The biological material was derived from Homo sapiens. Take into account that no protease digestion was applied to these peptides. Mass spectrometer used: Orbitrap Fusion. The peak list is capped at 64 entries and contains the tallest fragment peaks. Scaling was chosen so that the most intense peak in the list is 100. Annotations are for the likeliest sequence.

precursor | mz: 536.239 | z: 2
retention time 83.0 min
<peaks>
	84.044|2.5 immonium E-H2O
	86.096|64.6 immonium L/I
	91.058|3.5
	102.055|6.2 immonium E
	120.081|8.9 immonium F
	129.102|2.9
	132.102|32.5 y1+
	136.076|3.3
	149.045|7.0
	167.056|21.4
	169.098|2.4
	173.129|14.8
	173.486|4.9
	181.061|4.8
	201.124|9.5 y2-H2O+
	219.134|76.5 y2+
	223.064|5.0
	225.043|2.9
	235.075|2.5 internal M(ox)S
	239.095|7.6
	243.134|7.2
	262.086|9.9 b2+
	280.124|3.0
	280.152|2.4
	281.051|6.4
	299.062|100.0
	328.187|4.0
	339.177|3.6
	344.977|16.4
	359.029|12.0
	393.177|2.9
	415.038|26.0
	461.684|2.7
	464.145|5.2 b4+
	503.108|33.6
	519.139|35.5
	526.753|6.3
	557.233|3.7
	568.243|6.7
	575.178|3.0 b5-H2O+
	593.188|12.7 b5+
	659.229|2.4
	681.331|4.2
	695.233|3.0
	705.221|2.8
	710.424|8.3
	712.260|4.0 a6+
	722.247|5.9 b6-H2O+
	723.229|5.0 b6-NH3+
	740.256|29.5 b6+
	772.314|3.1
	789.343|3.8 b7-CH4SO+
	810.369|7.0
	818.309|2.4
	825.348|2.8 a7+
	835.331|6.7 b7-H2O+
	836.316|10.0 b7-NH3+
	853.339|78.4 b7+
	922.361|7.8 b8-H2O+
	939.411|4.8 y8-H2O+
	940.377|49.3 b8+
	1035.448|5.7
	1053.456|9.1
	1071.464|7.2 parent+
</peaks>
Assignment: NM(ox)SDEFISL
Estimated probability: 99%
Elemental formula: C45H70N10O18S
Monoisotopic mass: 1070.4590 Da
Bonds covered: 6 of 8